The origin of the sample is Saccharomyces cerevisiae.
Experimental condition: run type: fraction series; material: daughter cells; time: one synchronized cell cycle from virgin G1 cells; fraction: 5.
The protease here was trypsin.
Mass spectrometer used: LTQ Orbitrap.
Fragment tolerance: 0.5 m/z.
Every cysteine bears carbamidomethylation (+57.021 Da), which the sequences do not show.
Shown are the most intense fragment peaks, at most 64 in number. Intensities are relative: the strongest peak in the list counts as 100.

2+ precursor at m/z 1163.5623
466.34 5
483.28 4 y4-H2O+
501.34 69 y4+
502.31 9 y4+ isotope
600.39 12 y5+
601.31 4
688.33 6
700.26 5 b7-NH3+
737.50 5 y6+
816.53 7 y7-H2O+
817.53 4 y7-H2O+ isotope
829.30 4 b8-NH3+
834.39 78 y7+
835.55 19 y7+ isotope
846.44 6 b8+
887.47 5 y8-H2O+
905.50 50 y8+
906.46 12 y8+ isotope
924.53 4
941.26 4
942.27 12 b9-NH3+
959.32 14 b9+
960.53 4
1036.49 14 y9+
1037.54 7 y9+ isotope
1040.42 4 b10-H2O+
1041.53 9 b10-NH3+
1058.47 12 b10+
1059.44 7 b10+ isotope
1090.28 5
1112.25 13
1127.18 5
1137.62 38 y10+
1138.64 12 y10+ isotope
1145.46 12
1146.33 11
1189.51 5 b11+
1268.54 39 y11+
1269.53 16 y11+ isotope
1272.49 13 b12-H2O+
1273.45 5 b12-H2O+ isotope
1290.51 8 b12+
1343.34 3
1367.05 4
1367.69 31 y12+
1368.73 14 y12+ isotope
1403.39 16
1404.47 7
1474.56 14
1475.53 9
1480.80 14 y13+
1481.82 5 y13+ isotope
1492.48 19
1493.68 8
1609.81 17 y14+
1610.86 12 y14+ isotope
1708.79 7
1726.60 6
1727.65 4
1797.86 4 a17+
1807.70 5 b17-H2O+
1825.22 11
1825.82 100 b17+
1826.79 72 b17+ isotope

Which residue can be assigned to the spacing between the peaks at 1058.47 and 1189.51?
That is a gap of 131.04, so it matches methionine (M) (residue mass 131.04).

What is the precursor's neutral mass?
(m/z − 1.00728) × 2 = 2325.110 Da.

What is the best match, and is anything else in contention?
AVNSDMVEIVMTMAPHVPQEK
Estimated confidence: 99%
Not ruled out: none in contention

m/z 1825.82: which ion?
mz=1825.82; ion=b17+; description=the first 17 residues (AVNSDMVEIVMTMAPHV), charge 1+

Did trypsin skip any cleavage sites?
No site was missed.

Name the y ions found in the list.
y4, y5, y6, y7, y8, y9, y10, y11, y12, y13 and y14.

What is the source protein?
CUE domain-containing protein CUE4 (CUE4, Q04201), residues 73 to 93.